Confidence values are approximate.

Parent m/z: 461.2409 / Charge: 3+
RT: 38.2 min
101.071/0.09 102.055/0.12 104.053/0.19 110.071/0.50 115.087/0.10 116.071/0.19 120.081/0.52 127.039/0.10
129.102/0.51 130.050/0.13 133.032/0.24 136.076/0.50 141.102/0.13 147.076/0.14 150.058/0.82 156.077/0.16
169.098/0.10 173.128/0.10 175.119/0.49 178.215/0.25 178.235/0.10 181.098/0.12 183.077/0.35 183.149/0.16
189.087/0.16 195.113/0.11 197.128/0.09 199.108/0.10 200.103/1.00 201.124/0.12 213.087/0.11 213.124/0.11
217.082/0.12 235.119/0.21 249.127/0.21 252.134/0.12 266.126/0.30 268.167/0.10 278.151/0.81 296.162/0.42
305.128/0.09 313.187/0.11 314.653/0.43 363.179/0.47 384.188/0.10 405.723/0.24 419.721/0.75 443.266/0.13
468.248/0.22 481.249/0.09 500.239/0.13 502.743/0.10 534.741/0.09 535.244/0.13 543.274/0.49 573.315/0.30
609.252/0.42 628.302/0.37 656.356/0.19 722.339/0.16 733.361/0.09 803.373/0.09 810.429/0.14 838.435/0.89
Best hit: HQPHQPLPPTVM
Assignment confidence: 0.99
Modifications: none
Formula: C62H96N18O16S
Monoisotopic mass: 1380.6972 Da
Mass error: +2.6 ppm
Share of listed intensity explained: 42%
Backbone bonds with an ion: 8 of 11
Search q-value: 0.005
From protein: Beta-casein (CSN2, P02666)
Location: 160-171
Assignments: 150.06 [y1], 249.13 [y2], 266.13 [b2], 363.18 [b3], 500.24 [b4], 628.30 [b5], 314.65 [b5^2+], 838.44 [b7], 419.72 [b7^2+], 468.25 [b8^2+], 278.15 [int. PPT-18], 296.16 [int. PPT], 573.32 [int. PHQPL], 101.07 [Q immonium], 104.05 [M immonium], 110.07 [H immonium]

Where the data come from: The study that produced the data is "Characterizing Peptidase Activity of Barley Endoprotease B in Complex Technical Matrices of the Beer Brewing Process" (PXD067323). Organisms in this study: Hordeum vulgare subsp. vulgare and Komagataella phaffii. The peptides were measured without protease digestion. Acquisition details: instrument Orbitrap Fusion Lumos, fragmentation HCD.